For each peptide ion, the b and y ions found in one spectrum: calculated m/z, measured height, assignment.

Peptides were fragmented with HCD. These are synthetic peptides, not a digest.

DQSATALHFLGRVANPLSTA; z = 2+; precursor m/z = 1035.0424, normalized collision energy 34
(191.103, 100) [y2+]; (244.093, 999) [b2+]; (278.135, 80) [y3+]; (331.125, 340) [b3+];
(402.162, 100) [b4+]; (488.271, 330) [y5+]; (503.210, 160) [b5+]; (574.247, 150) [b6+];
(649.336, 160) [b12++]; (687.331, 90) [b7+]; (698.870, 80) [b13++]; (734.389, 130) [b14++];
(791.410, 390) [b15++]; (824.390, 210) [b8+]; (839.937, 90) [b16++]; (896.479, 160) [b17++];
(971.458, 120) [b9+]; (985.543, 320) [y10+]